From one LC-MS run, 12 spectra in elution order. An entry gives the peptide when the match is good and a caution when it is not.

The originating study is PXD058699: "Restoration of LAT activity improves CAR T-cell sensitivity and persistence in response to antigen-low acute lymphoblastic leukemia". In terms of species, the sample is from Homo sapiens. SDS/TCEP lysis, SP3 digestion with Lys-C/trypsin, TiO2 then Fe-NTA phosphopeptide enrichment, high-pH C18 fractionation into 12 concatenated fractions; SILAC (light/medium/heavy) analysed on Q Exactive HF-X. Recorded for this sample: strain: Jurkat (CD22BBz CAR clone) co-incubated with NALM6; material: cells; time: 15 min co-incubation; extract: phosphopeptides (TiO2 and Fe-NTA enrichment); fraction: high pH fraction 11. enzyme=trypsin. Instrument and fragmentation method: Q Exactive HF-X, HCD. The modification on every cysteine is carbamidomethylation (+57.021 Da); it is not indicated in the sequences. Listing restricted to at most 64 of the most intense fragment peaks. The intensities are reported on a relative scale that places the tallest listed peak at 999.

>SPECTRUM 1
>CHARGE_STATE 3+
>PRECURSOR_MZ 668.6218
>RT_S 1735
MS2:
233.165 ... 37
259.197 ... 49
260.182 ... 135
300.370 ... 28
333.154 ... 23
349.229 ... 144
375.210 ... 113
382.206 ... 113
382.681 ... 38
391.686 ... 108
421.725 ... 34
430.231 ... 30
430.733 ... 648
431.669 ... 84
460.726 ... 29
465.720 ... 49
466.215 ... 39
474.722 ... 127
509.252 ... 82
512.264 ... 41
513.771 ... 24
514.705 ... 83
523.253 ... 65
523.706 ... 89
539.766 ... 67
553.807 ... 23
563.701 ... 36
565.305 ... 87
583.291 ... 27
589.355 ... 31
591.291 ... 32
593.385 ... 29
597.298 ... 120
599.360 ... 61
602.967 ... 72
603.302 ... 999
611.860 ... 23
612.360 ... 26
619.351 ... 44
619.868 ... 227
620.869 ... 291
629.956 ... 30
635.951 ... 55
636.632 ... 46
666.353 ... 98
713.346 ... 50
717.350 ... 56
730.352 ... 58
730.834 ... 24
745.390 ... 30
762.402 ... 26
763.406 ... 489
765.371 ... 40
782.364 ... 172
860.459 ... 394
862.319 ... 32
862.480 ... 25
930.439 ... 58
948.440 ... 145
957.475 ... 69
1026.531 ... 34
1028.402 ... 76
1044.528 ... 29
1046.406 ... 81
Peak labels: 349.23 [y3 +PAR[Label:13C(6)]]; 565.31 [y5 +SE]; 666.35 [y6 +T]; 763.41 [y7 +P]; 382.21 [y7(2+)]; 860.46 [y8 +P]; 430.73 [y8(2+)]; 260.18 [b2 +R[Label:13C(6)]P]; 375.21 [b3 +D]; 512.26 [b4 +H]; 713.35 [b7 +SGG]; 745.39 [y7-H2O]; 421.73 [y8-H2O(2+)]; 1026.53 [y10-H3PO4]; 513.77 [y10-H3PO4(2+)]; 782.36 [b8-H3PO4]; 391.69 [b8-H3PO4(2+)]; 431.67 [b8-H2O(2+)]; 563.70 [b10-H2O(2+)]
First choice: R[Label:13C(6)]PDHSGGS[Phospho]PS[Phospho]PPTSEPAR[Label:13C(6)], fairly high
Explained intensity: 43%
Protein match: Smad nuclear-interacting protein 1 (SNIP1, Q8TAD8)
Species: Homo sapiens
Neutral mass: 2002.844 Da

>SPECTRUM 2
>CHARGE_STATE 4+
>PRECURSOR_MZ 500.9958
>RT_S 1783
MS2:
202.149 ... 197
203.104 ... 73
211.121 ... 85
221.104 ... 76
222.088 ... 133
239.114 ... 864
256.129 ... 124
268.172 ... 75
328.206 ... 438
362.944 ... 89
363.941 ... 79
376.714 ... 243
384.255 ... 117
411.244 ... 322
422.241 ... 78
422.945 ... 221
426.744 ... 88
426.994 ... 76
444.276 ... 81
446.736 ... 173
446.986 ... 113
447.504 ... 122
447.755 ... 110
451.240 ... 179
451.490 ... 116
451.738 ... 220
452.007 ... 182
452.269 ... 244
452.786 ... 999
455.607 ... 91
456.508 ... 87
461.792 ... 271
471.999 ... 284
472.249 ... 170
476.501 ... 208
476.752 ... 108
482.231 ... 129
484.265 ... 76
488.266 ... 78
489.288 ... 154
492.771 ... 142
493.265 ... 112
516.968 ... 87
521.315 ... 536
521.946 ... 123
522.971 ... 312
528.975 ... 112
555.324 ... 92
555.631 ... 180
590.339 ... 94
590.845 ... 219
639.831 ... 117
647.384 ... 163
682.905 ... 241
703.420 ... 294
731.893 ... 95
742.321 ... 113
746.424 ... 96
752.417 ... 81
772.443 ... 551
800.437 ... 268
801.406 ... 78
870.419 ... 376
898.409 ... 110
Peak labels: 328.21 [y6(2+)]; 239.11 [b2 +TH]; 411.24 [y8-H3PO4(2+)]; 639.83 [y12-H3PO4(2+)]; 731.89 [y14-H3PO4(2+)]; 221.10 [b2-H2O]; 492.77 [b10-H3PO4(2+)]; 211.12 [a2]; 476.50 [precursor-H3PO4(4+)]; 476.75 [precursor-H3PO4(4+) iso1]
First choice: THTTALAGR[Label:13C(6)]S[Phospho]PS[Phospho]PASGR[Label:13C(6)]R[Label:13C(6)], fairly high
Explained intensity: 20%
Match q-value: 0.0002
Protein match: Serine/arginine repetitive matrix protein 2 (SRRM2, Q9UQ35)
Species: Homo sapiens
Neutral mass: 1999.954 Da

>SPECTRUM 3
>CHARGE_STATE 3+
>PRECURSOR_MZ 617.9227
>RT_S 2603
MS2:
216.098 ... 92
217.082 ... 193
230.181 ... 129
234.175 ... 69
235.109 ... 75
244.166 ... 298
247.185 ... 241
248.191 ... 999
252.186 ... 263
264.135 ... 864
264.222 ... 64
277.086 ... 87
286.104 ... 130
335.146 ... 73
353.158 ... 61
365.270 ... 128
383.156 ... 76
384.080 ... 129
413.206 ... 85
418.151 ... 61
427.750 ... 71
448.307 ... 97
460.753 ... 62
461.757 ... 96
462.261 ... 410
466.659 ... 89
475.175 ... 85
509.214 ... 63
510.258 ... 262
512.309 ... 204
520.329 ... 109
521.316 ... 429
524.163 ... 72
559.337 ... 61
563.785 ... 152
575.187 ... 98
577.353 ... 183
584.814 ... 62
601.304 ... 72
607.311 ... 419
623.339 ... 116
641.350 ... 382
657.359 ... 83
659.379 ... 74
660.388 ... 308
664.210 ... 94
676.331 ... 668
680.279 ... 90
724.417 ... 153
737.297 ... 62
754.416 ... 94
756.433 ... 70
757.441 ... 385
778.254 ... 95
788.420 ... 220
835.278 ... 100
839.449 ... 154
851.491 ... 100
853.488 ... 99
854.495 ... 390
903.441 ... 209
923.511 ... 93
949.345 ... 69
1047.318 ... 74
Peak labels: 252.19 [y2 +TK[Label:2H(4)]]; 365.27 [y3 +I]; 512.31 [y4 +M[Oxidation]]; 641.35 [y5 +E]; 788.42 [y6 +F]; 903.44 [y7 +D]; 216.10 [b2 +SQ]; 353.16 [b3 +H]; 664.21 [b6 +S[Phospho]SG]; 778.25 [b7 +N]; 835.28 [b8 +G]; 234.18 [y2-H2O]; 448.31 [y4-CH4SO]; 577.35 [y5-CH4SO]; 623.34 [y5-H2O]; 724.42 [y6-CH4SO]; 839.45 [y7-CH4SO]; 335.15 [b3-H2O]; 509.21 [b5-H3PO4]; 680.28 [b7-H3PO4]; 737.30 [b8-H3PO4]; 1047.32 [b10-NH3]; 524.16 [b10-NH3(2+)]
First choice: SQHS[Phospho]SGNGNDFEM[Oxidation]ITK[Label:2H(4)], low; or SQHSS[Phospho]GNGNDFEM[Oxidation]ITK[Label:2H(4)], very low
Protein match: Translocation protein SEC62 (SEC62, Q99442)
Species: Homo sapiens
Neutral mass: 1850.746 Da

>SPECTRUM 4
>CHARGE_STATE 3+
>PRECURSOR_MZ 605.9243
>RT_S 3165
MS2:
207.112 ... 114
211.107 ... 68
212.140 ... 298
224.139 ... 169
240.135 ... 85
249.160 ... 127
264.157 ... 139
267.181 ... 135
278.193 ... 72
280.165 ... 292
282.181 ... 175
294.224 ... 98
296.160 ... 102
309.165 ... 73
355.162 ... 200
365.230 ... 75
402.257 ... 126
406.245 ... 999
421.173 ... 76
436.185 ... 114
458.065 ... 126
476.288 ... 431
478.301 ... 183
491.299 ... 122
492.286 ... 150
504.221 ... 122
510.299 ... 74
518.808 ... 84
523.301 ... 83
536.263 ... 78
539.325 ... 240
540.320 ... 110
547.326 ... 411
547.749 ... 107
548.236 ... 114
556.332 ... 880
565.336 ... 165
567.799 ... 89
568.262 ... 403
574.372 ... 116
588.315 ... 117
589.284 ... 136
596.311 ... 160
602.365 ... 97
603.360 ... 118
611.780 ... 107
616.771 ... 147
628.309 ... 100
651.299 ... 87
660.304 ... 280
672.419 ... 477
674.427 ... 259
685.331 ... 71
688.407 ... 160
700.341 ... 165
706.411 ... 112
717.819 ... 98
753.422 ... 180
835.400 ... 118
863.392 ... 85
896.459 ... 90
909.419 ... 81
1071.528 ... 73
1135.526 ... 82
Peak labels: 685.33 [y5]; 909.42 [y7 +SH]; 1135.53 [y9 +PE]; 568.26 [y9(2+)]; 611.78 [y10(2+) +S]; 660.30 [y11(2+) +P]; 717.82 [y12(2+) +D]; 492.29 [y4-CH4SO]; 536.26 [y9-CH4SO(2+)]; 628.31 [y11-CH4SO(2+)]; 651.30 [y11-H2O(2+)]
First choice: TS[Phospho]IDPSPESHEVM[Oxidation]ER[Label:13C(6)], low; or T[Phospho]SIDPSPESHEVM[Oxidation]ER[Label:13C(6)], very low
Neutral mass: 1814.751 Da

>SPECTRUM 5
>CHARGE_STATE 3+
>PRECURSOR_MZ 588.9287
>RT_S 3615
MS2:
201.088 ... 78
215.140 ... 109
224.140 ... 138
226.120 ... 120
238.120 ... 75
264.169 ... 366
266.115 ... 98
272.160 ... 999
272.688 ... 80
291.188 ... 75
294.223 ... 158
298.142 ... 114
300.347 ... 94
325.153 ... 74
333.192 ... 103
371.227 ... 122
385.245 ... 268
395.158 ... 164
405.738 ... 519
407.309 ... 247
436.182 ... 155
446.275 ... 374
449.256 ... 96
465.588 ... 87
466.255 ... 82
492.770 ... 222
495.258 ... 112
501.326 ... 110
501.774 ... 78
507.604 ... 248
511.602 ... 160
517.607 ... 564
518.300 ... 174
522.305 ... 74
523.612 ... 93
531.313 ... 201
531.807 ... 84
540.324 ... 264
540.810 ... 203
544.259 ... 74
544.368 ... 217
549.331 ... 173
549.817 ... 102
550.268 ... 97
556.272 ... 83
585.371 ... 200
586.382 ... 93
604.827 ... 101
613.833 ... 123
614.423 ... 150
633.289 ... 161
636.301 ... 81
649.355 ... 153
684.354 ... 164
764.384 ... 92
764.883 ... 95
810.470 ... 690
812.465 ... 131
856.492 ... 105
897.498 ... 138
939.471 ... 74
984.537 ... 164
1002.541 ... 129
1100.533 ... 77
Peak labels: 294.22 [y2 +LR[Label:13C(6)]]; 407.31 [y3 +L]; 544.37 [y4 +H]; 272.69 [y4(2+)]; 1100.53 [y9]; 371.23 [y6-H3PO4(2+)]; 1002.54 [y9-H3PO4]; 501.77 [y9-H3PO4(2+)]; 325.15 [b4-H3PO4]; 556.27 [precursor-H3PO4(3+)]
First choice: SS[Phospho]PAELSSSS[Phospho]QHLLR[Label:13C(6)], low; or S[Phospho]SPAELSSSS[Phospho]QHLLR[Label:13C(6)], very low; or SS[Phospho]PAELSSS[Phospho]SQHLLR[Label:13C(6)], very low; or SS[Phospho]PAELSS[Phospho]SSQHLLR[Label:13C(6)], very low
Neutral mass: 1763.764 Da

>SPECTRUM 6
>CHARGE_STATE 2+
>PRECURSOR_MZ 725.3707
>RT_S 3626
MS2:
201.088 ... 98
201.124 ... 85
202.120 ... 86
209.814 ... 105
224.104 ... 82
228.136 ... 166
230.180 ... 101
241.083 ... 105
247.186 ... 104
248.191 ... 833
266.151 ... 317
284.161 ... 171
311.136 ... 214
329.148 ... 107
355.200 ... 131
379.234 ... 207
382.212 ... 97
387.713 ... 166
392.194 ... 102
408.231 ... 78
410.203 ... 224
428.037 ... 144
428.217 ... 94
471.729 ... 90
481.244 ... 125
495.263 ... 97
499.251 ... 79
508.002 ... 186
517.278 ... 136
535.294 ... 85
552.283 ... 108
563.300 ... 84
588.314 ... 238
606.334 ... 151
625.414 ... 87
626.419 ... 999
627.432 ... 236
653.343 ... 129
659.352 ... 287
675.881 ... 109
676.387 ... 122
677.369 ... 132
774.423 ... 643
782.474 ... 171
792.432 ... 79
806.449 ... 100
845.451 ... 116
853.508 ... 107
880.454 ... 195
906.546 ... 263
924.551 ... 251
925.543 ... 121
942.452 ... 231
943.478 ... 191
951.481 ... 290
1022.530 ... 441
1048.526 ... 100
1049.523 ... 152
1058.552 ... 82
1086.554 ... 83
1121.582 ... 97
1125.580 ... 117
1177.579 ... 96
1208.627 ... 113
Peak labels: 248.19 [y2 +PK[Label:2H(4)]]; 626.42 [y6]; 880.45 [y8 +SS[Phospho]]; 951.48 [y9 +A]; 1022.53 [y10 +A]; 1121.58 [y11 +V]; 1208.63 [y12 +S]; 653.34 [y13(2+) +P]; 329.15 [b4]; 428.22 [b5 +V]; 499.25 [b6 +A]; 230.18 [y2-H2O]; 782.47 [y8-H3PO4]; 853.51 [y9-H3PO4]; 924.55 [y10-H3PO4]; 224.10 [b3-H2O]; 311.14 [b4-H2O]; 410.20 [b5-H2O]; 481.24 [b6-H2O]; 552.28 [b7-H2O]; 676.39 [precursor-H3PO4(2+)]; 266.15 [internal-PPA]; 284.16 [internal-PSV]; 355.20 [internal-PSVA]; 379.23 [internal-PPAI]
First choice: GSPSVAASS[Phospho]PPAIPK[Label:2H(4)], medium; or GSPSVAAS[Phospho]SPPAIPK[Label:2H(4)], very low
Protein match: Zinc finger protein 592 (ZNF592, Q92610)
Species: Homo sapiens
Neutral mass: 1448.727 Da

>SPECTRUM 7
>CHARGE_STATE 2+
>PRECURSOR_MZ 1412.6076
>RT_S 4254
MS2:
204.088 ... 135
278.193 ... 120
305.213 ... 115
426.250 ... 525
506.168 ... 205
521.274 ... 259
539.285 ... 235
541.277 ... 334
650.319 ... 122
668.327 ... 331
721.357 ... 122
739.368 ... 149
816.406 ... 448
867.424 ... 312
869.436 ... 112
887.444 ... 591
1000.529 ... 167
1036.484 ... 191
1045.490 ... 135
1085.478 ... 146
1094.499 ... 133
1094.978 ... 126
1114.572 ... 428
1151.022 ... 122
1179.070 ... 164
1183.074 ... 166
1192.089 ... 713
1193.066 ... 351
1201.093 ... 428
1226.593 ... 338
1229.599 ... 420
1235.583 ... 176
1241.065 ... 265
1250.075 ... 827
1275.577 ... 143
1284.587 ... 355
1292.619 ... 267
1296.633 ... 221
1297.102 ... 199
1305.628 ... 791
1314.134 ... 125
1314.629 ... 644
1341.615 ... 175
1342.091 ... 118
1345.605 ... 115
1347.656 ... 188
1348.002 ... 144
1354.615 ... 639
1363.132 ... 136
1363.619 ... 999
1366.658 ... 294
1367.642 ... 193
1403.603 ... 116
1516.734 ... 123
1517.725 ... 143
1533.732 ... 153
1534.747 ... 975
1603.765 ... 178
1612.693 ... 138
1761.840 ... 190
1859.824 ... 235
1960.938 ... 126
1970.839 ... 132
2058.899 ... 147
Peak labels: 426.25 [y4]; 541.28 [y5 +D]; 816.41 [y7 +FQ]; 887.44 [y8 +A]; 1000.53 [y9 +I]; 1114.57 [y10 +N]; 1229.60 [y11 +D]; 1366.66 [y12 +H]; 1534.75 [y14 +PA]; 1859.82 [y17 +GTS[Phospho]]; 2058.90 [y19 +AQ]; 1151.02 [y21(2+) +IE]; 1250.08 [y23(2+) +PT]; 869.44 [y8-H2O]; 1516.73 [y14-H2O]; 1517.73 [y14-NH3]; 1603.77 [y15-H3PO4]; 1761.84 [y17-H3PO4]; 1970.84 [y18-NH3]; 1960.94 [y19-H3PO4]; 1045.49 [y20-H3PO4(2+)]; 1085.48 [y20-H2O(2+)]; 1201.09 [y23-H3PO4(2+)]; 1241.07 [y23-H2O(2+)]; 1284.59 [y24-H3PO4(2+)]; 506.17 [b5-H2O]; 539.29 [b6-H3PO4]; 668.33 [b7-H3PO4]; 739.37 [b8-H3PO4]; 867.42 [b9-H3PO4]; 1363.62 [precursor-H3PO4(2+)]; 1403.60 [precursor-H2O(2+)]
First choice: SAS[Phospho]PTIEAQGTS[Phospho]PAHDNIAFQDSTSK[Label:2H(4)], fairly high
Explained intensity: 57%
Protein match: Inositol 1,4,5-triphosphate receptor associated 2 (IRAG2, Q12912)
Species: Homo sapiens
Neutral mass: 2823.201 Da

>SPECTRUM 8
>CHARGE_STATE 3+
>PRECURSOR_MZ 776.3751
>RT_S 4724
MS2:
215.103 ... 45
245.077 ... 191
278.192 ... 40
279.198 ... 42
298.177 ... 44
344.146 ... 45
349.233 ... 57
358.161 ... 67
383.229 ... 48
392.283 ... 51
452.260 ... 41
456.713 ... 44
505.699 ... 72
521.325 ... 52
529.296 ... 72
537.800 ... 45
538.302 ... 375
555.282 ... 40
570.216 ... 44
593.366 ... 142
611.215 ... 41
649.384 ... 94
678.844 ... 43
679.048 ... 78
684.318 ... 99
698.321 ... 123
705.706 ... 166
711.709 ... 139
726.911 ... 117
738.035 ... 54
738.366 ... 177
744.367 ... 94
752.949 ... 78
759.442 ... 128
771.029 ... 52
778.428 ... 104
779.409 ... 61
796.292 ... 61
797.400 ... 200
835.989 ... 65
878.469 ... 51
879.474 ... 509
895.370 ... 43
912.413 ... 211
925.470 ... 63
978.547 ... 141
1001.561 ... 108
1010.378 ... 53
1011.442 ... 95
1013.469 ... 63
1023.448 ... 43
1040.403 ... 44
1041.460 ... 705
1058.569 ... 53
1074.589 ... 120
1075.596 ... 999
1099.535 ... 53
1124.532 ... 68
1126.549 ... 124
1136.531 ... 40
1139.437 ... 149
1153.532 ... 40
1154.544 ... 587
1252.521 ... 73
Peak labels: 279.20 [y2 +QK[Label:2H(4)]]; 392.28 [y3 +L]; 521.33 [y4 +E]; 649.38 [y5 +Q]; 778.43 [y6 +E]; 879.47 [y7 +T]; 978.55 [y8 +V]; 1075.60 [y9 +P]; 538.30 [y9(2+)]; 796.29 [b6]; 895.37 [b7 +V]; 505.70 [b8(2+) +D]; 1139.44 [b9 +E]; 570.22 [b9(2+)]; 1252.52 [b10 +L]; 1058.57 [y9-NH3]; 529.30 [y9-H2O(2+)]; 698.32 [b6-H3PO4]; 797.40 [b7-H3PO4]; 912.41 [b8-H3PO4]; 456.71 [b8-H3PO4(2+)]; 1041.46 [b9-H3PO4]; 1154.54 [b10-H3PO4]; 215.10 [internal-VD]; 245.08 [internal-DE]; 298.18 [internal-PVT]; 344.15 [internal-EVD]; 358.16 [internal-DEL]; 555.28 [internal-PVTEQ]; 684.32 [internal-PVTEQE]
First choice: SSR[Label:13C(6)]S[Phospho]YEVDELPVTEQELQK[Label:2H(4)], very low; or S[Phospho]SR[Label:13C(6)]SYEVDELPVTEQELQK[Label:2H(4)], very low; or SS[Phospho]R[Label:13C(6)]SYEVDELPVTEQELQK[Label:2H(4)], very low
Protein match: Intermembrane lipid transfer protein VPS13D (VPS13D, Q5THJ4)
Species: Homo sapiens
Neutral mass: 2326.103 Da

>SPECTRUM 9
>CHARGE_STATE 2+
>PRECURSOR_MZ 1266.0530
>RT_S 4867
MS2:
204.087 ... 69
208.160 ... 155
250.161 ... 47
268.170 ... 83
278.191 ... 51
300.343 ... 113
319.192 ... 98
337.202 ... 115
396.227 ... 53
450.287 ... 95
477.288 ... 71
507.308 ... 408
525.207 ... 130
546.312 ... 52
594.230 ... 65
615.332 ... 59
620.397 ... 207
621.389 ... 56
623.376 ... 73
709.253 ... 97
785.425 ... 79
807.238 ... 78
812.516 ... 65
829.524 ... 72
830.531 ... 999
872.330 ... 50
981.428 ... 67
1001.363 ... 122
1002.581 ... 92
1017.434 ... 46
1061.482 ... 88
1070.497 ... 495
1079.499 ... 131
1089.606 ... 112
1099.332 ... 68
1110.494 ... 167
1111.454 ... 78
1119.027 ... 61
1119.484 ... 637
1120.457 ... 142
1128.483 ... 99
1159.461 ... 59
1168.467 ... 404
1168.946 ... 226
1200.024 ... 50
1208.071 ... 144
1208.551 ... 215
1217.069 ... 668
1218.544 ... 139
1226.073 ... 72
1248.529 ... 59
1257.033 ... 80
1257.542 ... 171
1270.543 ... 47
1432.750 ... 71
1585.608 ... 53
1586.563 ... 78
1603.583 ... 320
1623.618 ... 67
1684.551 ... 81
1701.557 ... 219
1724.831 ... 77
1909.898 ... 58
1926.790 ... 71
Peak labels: 208.16 [y2 +GK[Label:2H(4)]]; 337.20 [y3 +E]; 450.29 [y4 +L]; 507.31 [y5 +G]; 620.40 [y6 +L]; 830.53 [y8 +PL]; 1002.58 [y10 +GD]; 1089.61 [y11 +S]; 1432.75 [y14 +NTQ]; 1724.83 [y16 +YE]; 1061.48 [y19(2+) +DS[Phospho]D]; 525.21 [b6]; 807.24 [b8 +S[Phospho]D]; 1099.33 [b10 +YE]; 1586.56 [b15]; 1701.56 [b16 +D]; 319.19 [y3-H2O]; 812.52 [y8-H2O]; 594.23 [b7-H3PO4]; 709.25 [b8-H3PO4]; 872.33 [b9-H3PO4]; 1001.36 [b10-H3PO4]; 1603.58 [b16-H3PO4]; 1684.55 [b16-NH3]; 1926.79 [b19-H3PO4]; 1217.07 [precursor-H3PO4(2+)]; 1257.03 [precursor-H2O(2+)]; 1257.54 [precursor-NH3(2+)]; 623.38 [internal-PLLGLE]
First choice: HGSGADS[Phospho]DYENTQSGDPLLGLEGK[Label:2H(4)], high
Explained intensity: 53%
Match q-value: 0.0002
Protein match: ARF GTPase-activating protein GIT1 (GIT1, Q9Y2X7)
Species: Homo sapiens
Neutral mass: 2530.091 Da

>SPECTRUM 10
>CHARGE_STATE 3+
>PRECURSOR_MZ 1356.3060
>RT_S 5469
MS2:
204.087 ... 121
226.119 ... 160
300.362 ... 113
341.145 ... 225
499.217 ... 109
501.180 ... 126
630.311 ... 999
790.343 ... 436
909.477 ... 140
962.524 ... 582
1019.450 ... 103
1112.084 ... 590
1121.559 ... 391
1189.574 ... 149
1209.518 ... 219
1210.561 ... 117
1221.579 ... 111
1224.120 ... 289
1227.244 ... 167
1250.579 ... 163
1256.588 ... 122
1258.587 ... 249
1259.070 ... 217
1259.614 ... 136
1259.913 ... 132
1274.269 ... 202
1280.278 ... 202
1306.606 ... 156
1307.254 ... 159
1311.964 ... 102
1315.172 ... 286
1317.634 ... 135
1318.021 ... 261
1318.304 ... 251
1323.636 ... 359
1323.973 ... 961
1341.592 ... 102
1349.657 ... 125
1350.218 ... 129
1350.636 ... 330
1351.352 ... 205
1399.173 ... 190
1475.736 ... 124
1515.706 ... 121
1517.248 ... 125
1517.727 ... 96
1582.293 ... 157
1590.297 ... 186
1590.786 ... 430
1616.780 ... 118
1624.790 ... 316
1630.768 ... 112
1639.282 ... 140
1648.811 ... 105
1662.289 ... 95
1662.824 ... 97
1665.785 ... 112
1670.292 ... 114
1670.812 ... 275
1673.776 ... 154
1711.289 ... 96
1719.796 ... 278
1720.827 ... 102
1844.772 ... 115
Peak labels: 630.31 [y6]; 790.34 [y7 +C]; 1019.45 [y9 +TQ]; 1844.77 [y16]; 1711.29 [y31(2+)]; 909.48 [b9]; 1121.56 [b11 +PD]; 1648.81 [b17]; 962.52 [b19(2+) +LR[Label:13C(6)]]; 1112.08 [b22(2+) +PSD]; 1224.12 [b24(2+) +SH]; 1639.28 [b31(2+)]; 1662.29 [y31-H3PO4(2+)]; 1517.73 [b16-H2O]; 1315.17 [b26-H3PO4(2+)]; 1399.17 [b27-NH3(2+)]; 1475.74 [b29-H3PO4(2+)]; 1515.71 [b29-H2O(2+)]; 1590.30 [b31-H3PO4(2+)]; 1630.77 [b31-NH3(2+)]; 1670.29 [b32-H3PO4(2+)]; 1323.64 [precursor-H3PO4(3+)]; 226.12 [internal-PQ]; 341.15 [internal-PQD]; 499.22 [internal-PQDSA]; 501.18 [internal-CPQD]; 1323.97 [precursor-H3PO4(3+) iso1]; 1590.79 [b31-H3PO4(2+) iso1]
First choice: SAVTTDATR[Label:13C(6)]PDAASQGLLR[Label:13C(6)]PSDSHS[Phospho]LSSFTQCPQDSAL, low; or SAVTTDATR[Label:13C(6)]PDAASQGLLR[Label:13C(6)]PSDSHSLS[Phospho]SFTQCPQDSAL, very low; or SAVTTDATR[Label:13C(6)]PDAASQGLLR[Label:13C(6)]PSDS[Phospho]HSLSSFTQCPQDSAL, very low; or SAVTTDATR[Label:13C(6)]PDAASQGLLR[Label:13C(6)]PSDSHSLSS[Phospho]FTQCPQDSAL, very low
Protein match: Lysophosphatidic acid receptor 5 (LPAR5, Q9H1C0)
Species: Homo sapiens
Neutral mass: 4065.896 Da

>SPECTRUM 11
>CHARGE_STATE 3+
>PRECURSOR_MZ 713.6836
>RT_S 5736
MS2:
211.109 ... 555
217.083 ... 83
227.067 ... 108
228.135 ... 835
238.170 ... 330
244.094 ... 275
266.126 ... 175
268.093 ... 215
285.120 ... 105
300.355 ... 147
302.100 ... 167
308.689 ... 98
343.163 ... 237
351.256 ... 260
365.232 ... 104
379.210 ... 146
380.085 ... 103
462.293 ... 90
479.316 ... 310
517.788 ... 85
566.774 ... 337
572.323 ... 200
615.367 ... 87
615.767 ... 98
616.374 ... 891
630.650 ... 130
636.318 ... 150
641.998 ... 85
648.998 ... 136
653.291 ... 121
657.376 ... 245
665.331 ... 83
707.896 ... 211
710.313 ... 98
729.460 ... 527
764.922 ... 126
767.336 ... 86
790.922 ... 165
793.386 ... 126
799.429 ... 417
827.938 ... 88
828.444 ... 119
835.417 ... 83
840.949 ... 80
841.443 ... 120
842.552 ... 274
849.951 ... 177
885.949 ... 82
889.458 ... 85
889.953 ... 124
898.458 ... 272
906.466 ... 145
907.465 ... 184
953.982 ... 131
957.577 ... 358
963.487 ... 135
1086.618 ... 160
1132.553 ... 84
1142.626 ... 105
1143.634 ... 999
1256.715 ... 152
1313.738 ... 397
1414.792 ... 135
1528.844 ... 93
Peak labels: 238.17 [y2 +SK[Label:2H(4)]]; 351.26 [y3 +L]; 479.32 [y4 +Q]; 616.37 [y5 +H]; 308.69 [y5(2+)]; 729.46 [y6 +I]; 365.23 [y6(2+)]; 842.55 [y7 +I]; 957.58 [y8 +D]; 1086.62 [y9 +E]; 1143.63 [y10 +G]; 572.32 [y10(2+)]; 1256.72 [y11 +L]; 1313.74 [y12 +G]; 657.38 [y12(2+)]; 1414.79 [y13 +T]; 707.90 [y13(2+)]; 1528.84 [y14 +N]; 764.92 [y14(2+)]; 228.14 [b2 +VQ]; 343.16 [b3 +D]; 462.29 [y4-NH3]; 799.43 [y15-H3PO4(2+)]; 849.95 [y16-H3PO4(2+)]; 889.95 [y16-H2O(2+)]; 907.47 [y17-H3PO4(2+)]; 211.11 [b2-NH3]; 217.08 [internal-DT]; 244.09 [internal-QD]; 266.13 [internal-HQ]; 302.10 [internal-GED]; 379.21 [internal-IHQ]
First choice: VQDTS[Phospho]NTGLGEDIIHQLSK[Label:2H(4)], fairly high; or VQDT[Phospho]SNTGLGEDIIHQLSK[Label:2H(4)], very low
Explained intensity: 70%
Protein match: WD repeat-containing protein 75 (WDR75, Q8IWA0)
Species: Homo sapiens
Neutral mass: 2138.029 Da

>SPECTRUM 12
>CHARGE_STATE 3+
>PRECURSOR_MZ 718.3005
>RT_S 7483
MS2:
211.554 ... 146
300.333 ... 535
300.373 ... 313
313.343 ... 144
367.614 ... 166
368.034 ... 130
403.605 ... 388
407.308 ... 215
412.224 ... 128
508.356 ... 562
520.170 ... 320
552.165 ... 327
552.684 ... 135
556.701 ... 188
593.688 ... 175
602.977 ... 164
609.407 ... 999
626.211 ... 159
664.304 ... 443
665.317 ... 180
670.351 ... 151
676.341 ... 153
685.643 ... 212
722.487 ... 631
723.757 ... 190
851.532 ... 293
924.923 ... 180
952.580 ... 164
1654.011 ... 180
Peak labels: 407.31 [y3 +LLR[Label:13C(6)]]; 508.36 [y4 +T]; 609.41 [y5 +T]; 722.49 [y6 +L]; 851.53 [y7 +E]; 952.58 [y8 +T]; 685.64 [precursor-H3PO4(3+)]
First choice: M[Oxidation]DNY[Phospho]ADLS[Phospho]DTELTTLLR[Label:13C(6)], medium; or M[Oxidation]DNYADLS[Phospho]DT[Phospho]ELTTLLR[Label:13C(6)], very low
Protein match: Emerin (EMD, P50402)
Species: Homo sapiens
Neutral mass: 2151.880 Da